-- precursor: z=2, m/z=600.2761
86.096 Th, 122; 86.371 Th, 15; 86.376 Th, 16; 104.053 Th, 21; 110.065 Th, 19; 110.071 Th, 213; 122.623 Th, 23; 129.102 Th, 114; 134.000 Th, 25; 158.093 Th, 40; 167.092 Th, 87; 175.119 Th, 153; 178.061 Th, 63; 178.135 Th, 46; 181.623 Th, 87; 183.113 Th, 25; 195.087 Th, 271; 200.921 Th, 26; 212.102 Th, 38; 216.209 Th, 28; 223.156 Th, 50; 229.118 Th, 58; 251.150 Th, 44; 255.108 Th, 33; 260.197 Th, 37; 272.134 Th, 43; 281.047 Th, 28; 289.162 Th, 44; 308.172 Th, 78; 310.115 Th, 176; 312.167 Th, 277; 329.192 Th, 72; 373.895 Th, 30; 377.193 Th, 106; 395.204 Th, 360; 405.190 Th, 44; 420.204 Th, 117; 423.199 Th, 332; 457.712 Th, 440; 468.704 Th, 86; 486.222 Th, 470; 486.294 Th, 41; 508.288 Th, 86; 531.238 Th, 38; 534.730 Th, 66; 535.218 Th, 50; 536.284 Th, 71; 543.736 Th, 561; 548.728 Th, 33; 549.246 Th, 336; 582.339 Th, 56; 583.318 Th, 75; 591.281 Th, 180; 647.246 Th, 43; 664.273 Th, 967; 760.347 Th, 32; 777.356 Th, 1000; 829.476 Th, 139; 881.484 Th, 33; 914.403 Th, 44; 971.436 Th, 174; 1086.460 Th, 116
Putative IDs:
#1 IDGHIDEMNR - confident
Modifications: none | Chemical formula: C48H78N16O18S | Calculated mass: 1198.5401 Da | Mass error: -2.0 ppm | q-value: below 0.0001 | Observed mass: 1198.538 Da | Residues whose order the peaks leave open: none
Ion assignments: 777.36: y6; 664.27: y5; 543.74: y9(2+); 486.22: y8(2+); 457.71: y7(2+); 395.20: a4; 549.25: y4; 423.20: b4; 195.09: int. GH; 110.07: H immonium; 310.12: int. DGH; 971.44: y8; 175.12: y1; 86.10: L/I immonium; 420.20: y3; 1086.46: y9; 167.09: int. GH-28; 508.29: a5; 308.17: int. GHI; 536.28: b5; 534.73: y9-18(2+); 229.12: b2; 535.22: y9-17(2+); 223.16: int. HI-28; 289.16: y2; 251.15: int. HI; 405.19: b4-18; 272.13: y2-17; 647.25: y5-17; 158.09: y1-17; 531.24: y4-18; 104.05: M immonium

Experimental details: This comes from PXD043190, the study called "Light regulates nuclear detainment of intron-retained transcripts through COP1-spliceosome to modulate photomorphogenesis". Sample from Arabidopsis thaliana. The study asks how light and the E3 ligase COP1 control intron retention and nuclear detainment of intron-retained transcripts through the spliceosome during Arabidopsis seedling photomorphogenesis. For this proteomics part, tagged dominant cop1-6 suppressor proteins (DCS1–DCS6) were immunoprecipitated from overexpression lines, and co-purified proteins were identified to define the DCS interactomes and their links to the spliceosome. Sample details: genotype: DCS2 overexpression (YFP tag); treatment: immunoprecipitation bait DCS2 (YFP tag). Protease: trypsin. MS/MS on Orbitrap Fusion, fragmentation by HCD.